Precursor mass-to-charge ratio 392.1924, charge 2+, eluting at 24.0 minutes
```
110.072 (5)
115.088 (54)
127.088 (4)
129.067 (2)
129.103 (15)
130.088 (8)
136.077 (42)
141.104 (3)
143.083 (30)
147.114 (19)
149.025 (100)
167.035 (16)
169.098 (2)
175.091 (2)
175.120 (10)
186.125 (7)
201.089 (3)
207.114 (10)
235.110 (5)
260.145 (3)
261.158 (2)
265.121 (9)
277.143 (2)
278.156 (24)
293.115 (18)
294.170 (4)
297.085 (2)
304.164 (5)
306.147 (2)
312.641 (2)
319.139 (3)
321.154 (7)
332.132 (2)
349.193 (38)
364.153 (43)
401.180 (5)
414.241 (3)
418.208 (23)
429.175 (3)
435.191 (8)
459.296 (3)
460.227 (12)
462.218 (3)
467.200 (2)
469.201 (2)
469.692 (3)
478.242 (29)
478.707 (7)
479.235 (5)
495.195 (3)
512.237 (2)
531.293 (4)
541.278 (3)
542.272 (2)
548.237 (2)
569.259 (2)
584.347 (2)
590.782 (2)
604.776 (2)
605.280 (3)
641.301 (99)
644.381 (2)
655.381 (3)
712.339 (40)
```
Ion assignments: 115.088 (a2), 129.103 (y1-H2O), 130.088 (y1-NH3), 136.077 (Y immonium), 143.083 (b2), 147.114 (y1), 201.089 (int EA), 207.114 (int AY-CO), 235.110 (int AY), 260.145 (y2-H2O), 265.121 (int YE-CO), 278.156 (y2), 293.115 (int YE), 306.147 (b3), 312.641 (y5-NH3++), 321.154 (y5++), 332.132 (int EAM), 349.193 (y3), 364.153 (int AYE), 435.191 (b4), 460.227 (y4-H2O), 478.242 (y4), 495.195 (int YEAM), 641.301 (y5), 712.339 (y6)
Proposed sequence: AAYEAMK
Estimated probability: 99%
Formula: C34H54N8O11S
Backbone bonds with an ion: 6 of 6
Protein match: Spermatogenesis-associated protein 13 (SPATA13, Q96N96)
Taxon: Homo sapiens
Observed mass: 782.370 Da
Order taken from the database: none

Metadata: The material is from Homo sapiens. Protein cleavage by trypsin. Spectra were acquired by HCD fragmentation.